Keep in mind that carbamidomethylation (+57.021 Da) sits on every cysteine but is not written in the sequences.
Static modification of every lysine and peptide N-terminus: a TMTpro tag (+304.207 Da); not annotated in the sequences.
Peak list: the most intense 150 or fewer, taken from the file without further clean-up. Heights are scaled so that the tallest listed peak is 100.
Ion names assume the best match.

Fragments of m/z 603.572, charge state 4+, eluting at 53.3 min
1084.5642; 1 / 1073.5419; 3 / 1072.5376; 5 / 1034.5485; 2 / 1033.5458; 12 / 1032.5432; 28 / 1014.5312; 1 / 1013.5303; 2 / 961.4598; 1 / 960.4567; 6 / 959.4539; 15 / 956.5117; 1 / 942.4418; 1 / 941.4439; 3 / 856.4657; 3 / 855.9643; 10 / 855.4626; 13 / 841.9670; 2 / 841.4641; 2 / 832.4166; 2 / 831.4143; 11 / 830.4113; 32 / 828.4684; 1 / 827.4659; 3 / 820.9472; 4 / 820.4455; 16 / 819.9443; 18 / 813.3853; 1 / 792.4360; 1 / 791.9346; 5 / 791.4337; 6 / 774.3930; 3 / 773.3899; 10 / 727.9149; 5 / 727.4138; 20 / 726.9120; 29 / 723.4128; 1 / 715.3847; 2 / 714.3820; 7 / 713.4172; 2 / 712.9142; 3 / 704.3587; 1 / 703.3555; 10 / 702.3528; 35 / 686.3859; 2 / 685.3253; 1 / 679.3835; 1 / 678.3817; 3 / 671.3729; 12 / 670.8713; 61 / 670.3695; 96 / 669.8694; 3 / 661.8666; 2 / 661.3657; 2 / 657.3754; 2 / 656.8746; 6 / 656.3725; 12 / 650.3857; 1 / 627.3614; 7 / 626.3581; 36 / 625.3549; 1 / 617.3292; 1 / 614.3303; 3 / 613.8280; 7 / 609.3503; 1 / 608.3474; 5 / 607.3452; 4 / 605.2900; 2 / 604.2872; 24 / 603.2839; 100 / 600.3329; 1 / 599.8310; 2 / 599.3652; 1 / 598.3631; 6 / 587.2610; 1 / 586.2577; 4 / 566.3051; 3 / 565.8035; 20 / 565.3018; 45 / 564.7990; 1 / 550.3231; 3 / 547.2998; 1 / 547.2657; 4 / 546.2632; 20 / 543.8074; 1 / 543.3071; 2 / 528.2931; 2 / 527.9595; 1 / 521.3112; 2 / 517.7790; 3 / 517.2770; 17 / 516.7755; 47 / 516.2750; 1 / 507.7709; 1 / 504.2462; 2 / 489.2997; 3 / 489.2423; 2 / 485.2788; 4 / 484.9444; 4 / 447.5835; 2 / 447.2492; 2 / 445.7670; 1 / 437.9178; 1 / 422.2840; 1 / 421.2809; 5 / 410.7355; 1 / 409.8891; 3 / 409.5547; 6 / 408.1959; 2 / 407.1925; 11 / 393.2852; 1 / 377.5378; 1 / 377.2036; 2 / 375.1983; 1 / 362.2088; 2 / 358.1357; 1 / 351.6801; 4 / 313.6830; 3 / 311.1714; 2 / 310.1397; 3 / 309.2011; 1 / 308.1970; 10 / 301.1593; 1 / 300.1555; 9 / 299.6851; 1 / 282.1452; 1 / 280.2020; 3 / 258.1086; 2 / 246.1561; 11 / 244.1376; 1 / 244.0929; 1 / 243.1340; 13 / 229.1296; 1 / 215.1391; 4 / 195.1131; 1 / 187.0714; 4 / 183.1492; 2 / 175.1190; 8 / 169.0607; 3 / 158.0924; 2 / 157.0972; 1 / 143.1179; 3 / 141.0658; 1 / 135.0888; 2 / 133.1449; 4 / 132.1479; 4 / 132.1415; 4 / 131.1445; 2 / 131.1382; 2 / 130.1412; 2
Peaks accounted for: 175.1190 [y1], 246.1561 [y2], 375.1983 [y3], 489.2423 [y4], 546.2632 [y5], 702.3528 [y7], 351.6801 [y7²⁺], 773.3899 [y8], 830.4113 [y9], 959.4539 [y10], 1072.5376 [y11], 489.2997 [b2], 626.3581 [b3], 313.6830 [b3²⁺], 723.4128 [b4], 362.2088 [b4²⁺], 410.7355 [b5²⁺], 1032.5432 [b7], 516.7755 [b7²⁺], 565.3018 [b8²⁺], 613.8280 [b9²⁺], 670.3695 [b10²⁺], 726.9120 [b11²⁺], 791.4337 [b12²⁺], 819.9443 [b13²⁺], 855.4626 [b14²⁺], 158.0924 [y1-NH3], 229.1296 [y2-NH3], 586.2577 [y6-NH3], 685.3253 [y7-NH3], 813.3853 [y9-NH3], 407.1925 [y9-NH3²⁺], 941.4439 [y10-H2O], 608.3474 [b3-H2O], 507.7709 [b7-H2O²⁺], 661.3657 [b10-H2O²⁺], 598.3631 [a3], 157.0972 [VG internal], 169.0607 [EG-H2O internal], 187.0714 [EG internal], 195.1131 [PP internal], 215.1391 [LE-CO internal], 243.1340 [LE internal], 244.0929 [NE internal], 258.1086 [EGA internal], 282.1452 [LEG-H2O internal], 300.1555 [LEG internal], 308.1970 [PPI internal], 310.1397 [PPD internal], 358.1357 [GGNE internal], 421.2809 [PPIL internal], 504.2462 [PPPDP internal], 550.3231 [PPILE internal], 607.3452 [PPILEG internal], 617.3292 [PPDPPI internal], 130.1412 [tag reporter], 131.1382 [tag reporter], 131.1445 [tag reporter], 132.1415 [tag reporter], 132.1479 [tag reporter], 133.1449 [tag reporter], 244.1376 [LE internal+i], 301.1593 [LEG internal+i], 309.2011 [PPI internal+i], 422.2840 [PPIL internal+i], 517.2770 [b7²⁺+i], 517.7790 [b7²⁺+2i], 547.2657 [y5+i], 565.8035 [b8²⁺+i], 566.3051 [b8²⁺+2i], 587.2610 [y6-NH3+i], 599.3652 [a3+i], 609.3503 [b3-H2O+i], 614.3303 [b9²⁺+i], 627.3614 [b3+i], 661.8666 [b10-H2O²⁺+i], 670.8713 [b10²⁺+i], 671.3729 [b10²⁺+2i], 703.3555 [y7+i], 704.3587 [y7+2i], 727.4138 [b11²⁺+i], 727.9149 [b11²⁺+2i], 774.3930 [y8+i], 791.9346 [b12²⁺+i], 792.4360 [b12²⁺+2i], 820.4455 [b13²⁺+i], 820.9472 [b13²⁺+2i], 831.4143 [y9+i], 832.4166 [y9+2i], 855.9643 [b14²⁺+i], 856.4657 [b14²⁺+2i], 942.4418 [y10-H2O+i], 960.4567 [y10+i], 961.4598 [y10+2i], 1033.5458 [b7+i], 1034.5485 [b7+2i], 1073.5419 [y11+i]
Suggested sequence: PSHPPPDPPILEGAVGGNEAR, almost certain
Elemental formula: C100[13C]7H168N28[15N]2O33; Monoisotopic mass: 2410.2566 Da; Cleavages seen: 17 of 20; Source protein: GTPase-activating protein and VPS9 domain-containing protein 1 (Gapvd1, Q6PAR5); Taxon: Mus musculus; Observed mass: 2410.259 Da

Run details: The origin of the sample is Mus musculus. Recorded for this sample: extract: streptavidin-enriched biotinylated proteins; fraction: fraction 4. Digestion protease: trypsin. The fragmentation method was HCD.